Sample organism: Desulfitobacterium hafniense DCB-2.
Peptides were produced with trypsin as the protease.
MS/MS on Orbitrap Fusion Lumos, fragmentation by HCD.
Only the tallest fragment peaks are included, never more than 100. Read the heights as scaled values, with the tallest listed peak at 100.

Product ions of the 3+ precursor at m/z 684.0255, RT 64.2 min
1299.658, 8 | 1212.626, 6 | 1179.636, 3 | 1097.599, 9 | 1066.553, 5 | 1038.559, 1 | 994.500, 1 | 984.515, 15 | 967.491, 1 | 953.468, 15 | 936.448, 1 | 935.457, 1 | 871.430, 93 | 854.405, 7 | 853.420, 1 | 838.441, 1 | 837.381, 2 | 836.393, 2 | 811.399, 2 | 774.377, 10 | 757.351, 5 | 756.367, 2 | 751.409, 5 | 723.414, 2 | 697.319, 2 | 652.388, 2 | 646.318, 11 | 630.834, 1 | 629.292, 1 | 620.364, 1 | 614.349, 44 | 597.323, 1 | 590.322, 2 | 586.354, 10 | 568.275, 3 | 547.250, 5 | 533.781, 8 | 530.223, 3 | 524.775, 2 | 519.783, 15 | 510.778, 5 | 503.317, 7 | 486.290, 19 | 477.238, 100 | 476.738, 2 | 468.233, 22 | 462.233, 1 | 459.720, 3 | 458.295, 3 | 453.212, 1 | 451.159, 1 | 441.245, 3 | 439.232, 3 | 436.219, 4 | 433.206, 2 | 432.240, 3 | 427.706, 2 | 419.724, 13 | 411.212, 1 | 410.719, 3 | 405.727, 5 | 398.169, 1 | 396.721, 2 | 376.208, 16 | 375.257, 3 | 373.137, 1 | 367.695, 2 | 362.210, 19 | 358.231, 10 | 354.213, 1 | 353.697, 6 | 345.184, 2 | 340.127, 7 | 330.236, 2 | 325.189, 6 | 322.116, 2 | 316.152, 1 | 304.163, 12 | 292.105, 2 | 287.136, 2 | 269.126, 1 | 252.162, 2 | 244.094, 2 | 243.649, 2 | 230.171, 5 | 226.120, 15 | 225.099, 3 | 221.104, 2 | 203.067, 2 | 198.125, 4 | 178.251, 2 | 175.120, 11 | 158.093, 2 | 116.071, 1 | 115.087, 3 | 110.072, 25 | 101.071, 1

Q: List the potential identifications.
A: [+229.1629]-QQQHSDILPQVNEER (confident)

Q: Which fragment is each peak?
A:
y1	175.120
y2	304.163
y3	433.206
y4	547.250
y5	646.318
y6	774.377
y7	871.430
y7^2+	436.219
y8	984.515
y9	1097.599
y10	1212.626
y11	1299.658
b1	358.231
b2	486.290
b3	614.349
b4	751.409
b4^2+	376.208
b5	838.441
b5^2+	419.724
b6	953.468
b6^2+	477.238
b7	1066.553
b7^2+	533.781
b8	1179.636
b8^2+	590.322
y1-NH3	158.093
y2-NH3	287.136
y4-NH3	530.223
y5-NH3	629.292
y6-H2O	756.367
y6-NH3	757.351
y7-H2O	853.420
y7-NH3	854.405
y7-NH3^2+	427.706
y8-NH3	967.491
b3-NH3	597.323
b4-NH3^2+	367.695
b5-H2O^2+	410.719
b5-NH3^2+	411.212
b6-H2O	935.457
b6-NH3	936.448
b6-H2O^2+	468.233
b7-H2O^2+	524.775
a1	330.236
a2	458.295
a3	586.354
a4	723.414
a7	1038.559
internal PQ-CO	198.125
internal SD	203.067
internal HS	225.099
internal PQ	226.120
internal NE	244.094
internal SDI	316.152
internal HSD-H2O	322.116
internal PQV	325.189
internal HSD	340.127
internal NEE	373.137
internal PQVN	439.232
internal HSDI	453.212
internal PQVNE	568.275
internal PQVNEE	697.319
Q immonium	101.071
H immonium	110.072
whole tag	230.171